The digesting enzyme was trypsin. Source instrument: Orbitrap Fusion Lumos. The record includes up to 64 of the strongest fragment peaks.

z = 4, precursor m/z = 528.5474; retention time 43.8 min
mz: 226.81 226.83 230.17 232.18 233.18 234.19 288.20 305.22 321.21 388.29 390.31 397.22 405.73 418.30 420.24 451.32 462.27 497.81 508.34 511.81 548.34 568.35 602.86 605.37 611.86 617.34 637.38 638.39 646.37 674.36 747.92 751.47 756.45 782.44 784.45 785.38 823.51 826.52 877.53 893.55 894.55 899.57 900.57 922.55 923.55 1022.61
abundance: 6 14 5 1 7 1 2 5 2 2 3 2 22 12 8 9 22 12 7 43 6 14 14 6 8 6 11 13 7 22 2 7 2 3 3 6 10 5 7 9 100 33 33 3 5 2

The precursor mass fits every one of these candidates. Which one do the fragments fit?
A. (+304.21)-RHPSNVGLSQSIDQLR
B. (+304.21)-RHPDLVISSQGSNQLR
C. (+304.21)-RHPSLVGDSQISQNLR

B, which is (+304.21)-RHPDLVISSQGSNQLR. How many b and y ions does each candidate match? 1 for A, 11 for B and 4 for C.

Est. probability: 0.99
Marked peaks:
288.20: y2
305.22: intact tag
397.22: b4-17^2+
405.73: b4^2+
462.27: b5^2+
511.81: b6^2+
568.35: b7^2+
602.86: b8-18^2+
611.86: b8^2+
617.34: y5
646.37: b9-18^2+
674.36: y6
747.92: b11^2+
785.38: y7-17
923.55: b5
1022.61: b6